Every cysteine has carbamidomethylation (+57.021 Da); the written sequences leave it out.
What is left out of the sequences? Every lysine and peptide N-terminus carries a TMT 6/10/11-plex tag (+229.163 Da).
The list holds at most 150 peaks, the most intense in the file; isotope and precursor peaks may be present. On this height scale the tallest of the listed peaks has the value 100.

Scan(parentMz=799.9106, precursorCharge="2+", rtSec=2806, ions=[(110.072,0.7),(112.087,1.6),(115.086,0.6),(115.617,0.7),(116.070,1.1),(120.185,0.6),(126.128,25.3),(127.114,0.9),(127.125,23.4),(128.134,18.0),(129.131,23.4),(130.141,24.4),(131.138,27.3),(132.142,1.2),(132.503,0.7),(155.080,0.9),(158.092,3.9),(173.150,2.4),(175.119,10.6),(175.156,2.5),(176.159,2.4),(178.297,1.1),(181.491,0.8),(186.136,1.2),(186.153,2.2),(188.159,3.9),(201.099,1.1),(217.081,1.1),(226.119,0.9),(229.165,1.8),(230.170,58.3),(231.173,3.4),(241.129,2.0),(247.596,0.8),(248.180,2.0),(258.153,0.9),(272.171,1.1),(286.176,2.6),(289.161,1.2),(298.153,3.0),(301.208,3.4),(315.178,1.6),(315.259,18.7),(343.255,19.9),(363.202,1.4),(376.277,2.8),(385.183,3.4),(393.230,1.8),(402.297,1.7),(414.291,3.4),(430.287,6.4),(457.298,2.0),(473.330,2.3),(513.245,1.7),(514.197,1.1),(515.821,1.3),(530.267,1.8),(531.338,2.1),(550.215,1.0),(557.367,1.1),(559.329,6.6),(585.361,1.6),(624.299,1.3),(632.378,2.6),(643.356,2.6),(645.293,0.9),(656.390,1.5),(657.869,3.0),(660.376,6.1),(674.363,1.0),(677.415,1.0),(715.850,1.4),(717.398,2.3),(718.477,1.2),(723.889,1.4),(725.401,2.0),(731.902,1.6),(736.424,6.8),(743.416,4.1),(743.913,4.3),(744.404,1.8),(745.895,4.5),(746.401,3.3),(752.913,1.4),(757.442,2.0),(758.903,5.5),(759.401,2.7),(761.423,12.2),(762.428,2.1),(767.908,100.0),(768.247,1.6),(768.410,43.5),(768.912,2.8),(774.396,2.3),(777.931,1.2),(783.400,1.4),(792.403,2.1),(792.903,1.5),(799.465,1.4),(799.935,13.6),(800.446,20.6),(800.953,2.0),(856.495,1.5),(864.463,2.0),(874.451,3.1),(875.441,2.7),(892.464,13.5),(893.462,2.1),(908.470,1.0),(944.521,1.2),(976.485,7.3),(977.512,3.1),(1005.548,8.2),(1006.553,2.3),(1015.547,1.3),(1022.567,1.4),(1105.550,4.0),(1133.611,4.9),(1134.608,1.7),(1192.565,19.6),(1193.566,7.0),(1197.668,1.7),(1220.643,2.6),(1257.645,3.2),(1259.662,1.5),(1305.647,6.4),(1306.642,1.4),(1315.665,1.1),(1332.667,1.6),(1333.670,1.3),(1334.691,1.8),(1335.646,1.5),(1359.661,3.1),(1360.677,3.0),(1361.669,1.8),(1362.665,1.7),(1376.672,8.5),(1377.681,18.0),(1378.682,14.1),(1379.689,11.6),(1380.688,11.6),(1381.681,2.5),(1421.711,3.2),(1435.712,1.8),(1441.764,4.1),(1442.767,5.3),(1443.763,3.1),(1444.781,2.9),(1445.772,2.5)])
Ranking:
1. ISETTMLQSGM(ox)R (prob. 99%)
Modifications: oxidation on M11; Molecular formula: C62[13C]4H116N17[15N]O23S2; Monoisotopic mass: 1597.8007 Da; Precursor error: +3.7 ppm; Bonds covered: 10 of 11; Protein: Afadin (Afdn, Q9QZQ1); Location: 477-488; Taxon: Mus musculus; Neutral mass: 1597.807 Da; Residues the ladder does not order: G10-M11
Fragment annotation: 175.119: y1+; 343.255: b1+; 430.287: b2+; 559.329: b3+; 660.376: b4+; 761.423: b5+; 892.464: b6+; 1005.548: b7+; 1133.611: b8+; 1220.643: b9+; 158.092: y1-NH3+; 315.178: y3-CH4SO+; 530.267: y5-CH4SO+; 643.356: y6-CH4SO+; 774.396: y7-CH4SO+; 875.441: y8-CH4SO+; 976.485: y9-CH4SO+; 1192.565: y11-CH4SO+; 743.416: b5-H2O+; 874.451: b6-H2O+; 315.259: a1+; 531.338: a3+; 632.378: a4+; 767.908: precursor-CH4SO++; 112.087: Imm-R-NH3; 230.170: cleaved tag; 126.128: reporter; 127.125: reporter; 128.134: reporter; 129.131: reporter; 130.141: reporter; 131.138: reporter; 132.142: reporter M+1; 231.173: cleaved tag M+1; 762.428: b5+ M+1; 768.410: precursor-CH4SO++ M+1; 768.912: precursor-CH4SO++ M+2; 893.462: b6+ M+1; 1006.553: b7+ M+1; 1134.608: b8+ M+1; 1193.566: y11-CH4SO+ M+1

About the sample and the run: The study's record names Homo sapiens and Mus musculus. Experimental condition: method: TMT isobaric labelling, high pH reversed-phase fractionation, nanoLC-MS/MS DDA; fraction: fraction 11. Digested with trypsin. Fragmentation: HCD.